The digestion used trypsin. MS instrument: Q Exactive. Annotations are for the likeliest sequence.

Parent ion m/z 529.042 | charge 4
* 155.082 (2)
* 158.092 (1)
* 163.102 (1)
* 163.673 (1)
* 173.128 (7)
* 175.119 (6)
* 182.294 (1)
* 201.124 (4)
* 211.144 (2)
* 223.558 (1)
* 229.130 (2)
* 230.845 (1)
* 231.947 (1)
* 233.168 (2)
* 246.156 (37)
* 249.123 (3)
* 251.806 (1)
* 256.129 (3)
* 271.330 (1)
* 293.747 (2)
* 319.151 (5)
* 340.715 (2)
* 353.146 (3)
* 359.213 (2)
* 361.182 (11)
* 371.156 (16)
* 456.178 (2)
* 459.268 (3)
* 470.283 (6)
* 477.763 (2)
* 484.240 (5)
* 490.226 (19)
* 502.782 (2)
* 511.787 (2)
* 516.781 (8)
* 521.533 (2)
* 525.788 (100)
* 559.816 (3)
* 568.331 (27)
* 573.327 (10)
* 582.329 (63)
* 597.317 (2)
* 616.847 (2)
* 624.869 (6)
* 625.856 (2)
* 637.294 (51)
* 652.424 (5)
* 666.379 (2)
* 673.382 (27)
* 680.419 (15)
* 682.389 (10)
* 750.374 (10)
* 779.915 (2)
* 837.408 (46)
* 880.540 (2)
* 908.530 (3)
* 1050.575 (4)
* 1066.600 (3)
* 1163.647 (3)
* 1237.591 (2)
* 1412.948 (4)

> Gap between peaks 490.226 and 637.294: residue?
Taking the difference yields 147.068, in agreement with phenylalanine (F), residue mass 147.068.

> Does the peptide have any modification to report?
No, nothing to report.

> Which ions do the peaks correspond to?
175.119 y1
246.156 y2
361.182 y3
490.226 y4
637.294 y5
319.151 y5 2+
750.374 y6
837.408 y7
470.283 b4
680.419 b6
340.715 b6 2+
1050.575 b10
525.788 b10 2+
1163.647 b11
582.329 b11 2+
682.389 b13 2+
158.092 y1-NH3
229.130 y2-NH3
459.268 b9-H2O 2+
516.781 b10-H2O 2+
573.327 b11-H2O 2+
673.382 b13-H2O 2+
652.424 a6
155.082 int(PG)
173.128 int(IS-CO)
201.124 int(IS)
211.144 int(PL)
256.129 int(PGT)
371.156 int(PGTD)
484.240 int(PGTDI)

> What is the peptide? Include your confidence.
1. RGQKPLPGTDIISLFEDAR	confident